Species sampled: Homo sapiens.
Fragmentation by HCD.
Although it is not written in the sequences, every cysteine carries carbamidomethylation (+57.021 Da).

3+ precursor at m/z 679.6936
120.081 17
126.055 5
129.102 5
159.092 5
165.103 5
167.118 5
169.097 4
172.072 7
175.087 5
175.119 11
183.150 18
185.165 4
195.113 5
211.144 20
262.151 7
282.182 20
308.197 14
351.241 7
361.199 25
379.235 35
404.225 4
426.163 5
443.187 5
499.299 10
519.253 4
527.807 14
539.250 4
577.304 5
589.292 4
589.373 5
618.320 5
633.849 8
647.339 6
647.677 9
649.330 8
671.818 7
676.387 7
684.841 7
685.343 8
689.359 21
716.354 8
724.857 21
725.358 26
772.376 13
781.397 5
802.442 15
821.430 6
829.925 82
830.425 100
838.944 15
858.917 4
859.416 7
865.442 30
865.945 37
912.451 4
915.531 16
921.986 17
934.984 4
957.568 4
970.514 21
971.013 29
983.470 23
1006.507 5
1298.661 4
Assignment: PPLAPLPPRDPNGAGPEWR
Match confidence: 0.99
Could also be: nothing close
Molecular formula: C93H141N27O25; Calculated mass: 2036.0592 Da; Error: -0.1 ppm; Bond coverage: 10 of 18; From protein: Zinc finger protein 764 (ZNF764, Q96H86); Observed mass: 2036.059 Da
Marked peaks: 159.092 = imm W | 167.118 = a2 | 169.097 = internal AP | 172.072 = internal NG | 175.119 = y1 | 183.150 = internal PL-28 | 195.113 = b2 | 211.144 = internal PL | 282.182 = internal PLA | 308.197 = b3 | 351.241 = a4 | 361.199 = y2 | 379.235 = b4 | 527.807 = b10^2 | 589.373 = b6 | 724.857 = y13^2 | 725.358 = y13^2 iso1 | 772.376 = y7 | 781.397 = y14^2 | 829.925 = y15^2 | 830.425 = b17-17^2 | 838.944 = b17^2 | 865.442 = y16^2 | 865.945 = y16^2 iso1 | 921.986 = y17^2 | 970.514 = y18^2 | 971.013 = y18^2 iso1 | 983.470 = y9